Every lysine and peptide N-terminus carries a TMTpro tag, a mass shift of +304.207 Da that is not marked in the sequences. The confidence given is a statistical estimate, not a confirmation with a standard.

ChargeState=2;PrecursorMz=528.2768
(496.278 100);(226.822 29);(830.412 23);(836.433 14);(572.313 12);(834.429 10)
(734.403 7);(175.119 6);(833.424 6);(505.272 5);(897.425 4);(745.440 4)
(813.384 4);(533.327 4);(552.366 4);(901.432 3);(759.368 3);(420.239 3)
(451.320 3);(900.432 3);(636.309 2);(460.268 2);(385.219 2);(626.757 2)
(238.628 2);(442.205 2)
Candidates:
  DLSGGM(ox)R | 90%
Modifications: oxidation on M6 | Elemental formula: C36[13C]7H75N11[15N]2O15S | Monoisotopic mass: 1054.5402 Da | Error: -1.1 ppm | Share of listed intensity explained: 52% | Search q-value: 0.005 | Protein match: ABC transporter ATP-binding protein (ssuB, Q6MJM5) | Location: 137-143 | Measured neutral mass: 1054.539 Da
What each peak is: y1 at 175.12; y6 at 636.31; b1 at 420.24; b2 at 533.33; b5 at 734.40; y6-CH4SO at 572.31; parent-CH4SO²⁺ at 496.28

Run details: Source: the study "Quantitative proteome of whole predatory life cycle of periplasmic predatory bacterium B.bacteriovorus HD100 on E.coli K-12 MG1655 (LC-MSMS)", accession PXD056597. Derived from Bdellovibrio bacteriovorus HD100. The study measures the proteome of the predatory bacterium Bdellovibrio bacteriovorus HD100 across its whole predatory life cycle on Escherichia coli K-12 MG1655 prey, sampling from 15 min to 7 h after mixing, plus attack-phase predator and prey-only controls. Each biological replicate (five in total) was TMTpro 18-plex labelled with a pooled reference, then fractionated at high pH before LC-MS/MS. The proteins were cleaved with trypsin. MS/MS acquired on Orbitrap Fusion Lumos.